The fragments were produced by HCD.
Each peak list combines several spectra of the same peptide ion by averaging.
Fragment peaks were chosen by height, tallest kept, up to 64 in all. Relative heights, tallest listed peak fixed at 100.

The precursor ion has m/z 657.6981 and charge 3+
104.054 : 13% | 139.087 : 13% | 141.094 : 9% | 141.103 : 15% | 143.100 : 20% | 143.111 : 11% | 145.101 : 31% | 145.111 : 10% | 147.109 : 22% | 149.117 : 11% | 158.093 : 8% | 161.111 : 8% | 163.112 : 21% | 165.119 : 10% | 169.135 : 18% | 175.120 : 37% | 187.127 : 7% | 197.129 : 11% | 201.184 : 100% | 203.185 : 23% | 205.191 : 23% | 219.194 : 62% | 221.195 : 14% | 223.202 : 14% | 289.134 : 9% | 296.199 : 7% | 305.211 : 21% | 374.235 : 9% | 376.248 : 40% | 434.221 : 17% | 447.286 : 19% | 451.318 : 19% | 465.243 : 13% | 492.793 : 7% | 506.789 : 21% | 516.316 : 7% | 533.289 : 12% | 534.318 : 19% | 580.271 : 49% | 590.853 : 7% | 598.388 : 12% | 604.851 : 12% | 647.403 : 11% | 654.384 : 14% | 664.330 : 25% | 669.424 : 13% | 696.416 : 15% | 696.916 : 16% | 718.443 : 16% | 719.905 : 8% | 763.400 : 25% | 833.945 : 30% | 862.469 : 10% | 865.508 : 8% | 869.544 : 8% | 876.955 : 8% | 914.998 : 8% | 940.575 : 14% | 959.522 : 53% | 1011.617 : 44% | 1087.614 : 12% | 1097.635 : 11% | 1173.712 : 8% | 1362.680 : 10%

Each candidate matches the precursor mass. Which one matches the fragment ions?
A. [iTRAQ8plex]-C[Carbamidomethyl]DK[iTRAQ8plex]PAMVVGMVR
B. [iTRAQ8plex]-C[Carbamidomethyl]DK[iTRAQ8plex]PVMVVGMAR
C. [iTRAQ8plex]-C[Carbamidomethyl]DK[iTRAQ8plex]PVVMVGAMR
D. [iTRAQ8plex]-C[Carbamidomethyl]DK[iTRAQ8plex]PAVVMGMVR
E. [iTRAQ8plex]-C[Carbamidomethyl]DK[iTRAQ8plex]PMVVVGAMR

Option C: [iTRAQ8plex]-C[Carbamidomethyl]DK[iTRAQ8plex]PVVMVGAMR. Number of matched b and y ions: 8 for A, 12 for B, 14 for C, 8 for D and 10 for E.

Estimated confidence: 99%
What each peak is: Imm-M = 104.054 | y1-NH3 = 158.093 | y1 = 175.120 | y2-NH3 = 289.134 | internal PVV = 296.199 | tag ion = 305.211 | y4 = 434.221 | b1 = 465.243 | b3++ = 506.789 | y5 = 533.289 | b2 = 580.271 | b5++ = 604.851 | b6++ = 654.384 | y6 = 664.330 | y10++ = 696.416 | y10++ 13C = 696.916 | b7++ = 719.905 | y7 = 763.400 | y8 = 862.469 | y9 = 959.522